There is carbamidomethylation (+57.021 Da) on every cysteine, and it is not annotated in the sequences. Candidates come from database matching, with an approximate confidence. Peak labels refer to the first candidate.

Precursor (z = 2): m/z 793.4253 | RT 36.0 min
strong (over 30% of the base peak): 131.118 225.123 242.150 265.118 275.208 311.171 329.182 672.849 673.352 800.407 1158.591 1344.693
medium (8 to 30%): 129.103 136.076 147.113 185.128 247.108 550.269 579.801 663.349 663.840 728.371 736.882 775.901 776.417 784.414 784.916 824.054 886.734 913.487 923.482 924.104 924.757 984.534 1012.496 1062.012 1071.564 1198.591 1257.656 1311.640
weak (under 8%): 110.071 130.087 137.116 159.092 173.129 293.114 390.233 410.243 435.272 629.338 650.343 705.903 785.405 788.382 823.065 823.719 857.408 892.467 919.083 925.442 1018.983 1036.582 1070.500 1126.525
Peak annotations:
y1 +K: 147.113
y2 +K: 275.208
y3 +D: 390.233
y4 +C: 550.269
y5 +L: 663.349
y6 +H: 800.407
y7 +I: 913.487
y8 +A: 984.534
y9 +S: 1071.564
y10 +S: 1158.591
y10^2: 579.801
y11 +V: 1257.656
y11^2: 629.338
y12 +S: 1344.693
y12^2: 672.849
y13^2 +Q: 736.882
b2 +LQ: 242.150
b3 +S: 329.182
b7: 673.352
b9 +IH: 923.482
b10 +L: 1036.582
b12 +CD: 1311.640
y1-H2O: 129.103
y1-NH3: 130.087
y12-H2O^2: 663.840
y13-NH3^2: 728.371
b2-NH3: 225.123
b3-H2O: 311.171
b4-H2O: 410.243
parent-H2O^2: 784.414
parent-NH3^2: 784.916
internal-AI: 185.128
internal-AIHL: 435.272
immonium H: 110.071
Peptide: LQSVSSAIHLCDKK (prob. 99%)
PTMs: only the fixed ones | Chemical formula: C67H116N20O22S | Theoretical neutral mass: 1584.8294 Da | Mass error: +4.2 ppm | Bonds covered: 13 of 13 | Species: Homo sapiens | Residues the ladder does not order: none

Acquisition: Origin (species): Homo sapiens. Experimental condition: extract: whole proteome; method: triplex SILAC (light/medium/heavy), basic reversed-phase fractionation, Q Exactive; silac mix: light DMSO, medium lenalidomide 1 uM, heavy lenalidomide 10 uM; fraction: 07. Proteolytic enzyme: trypsin. Fragmentation: HCD.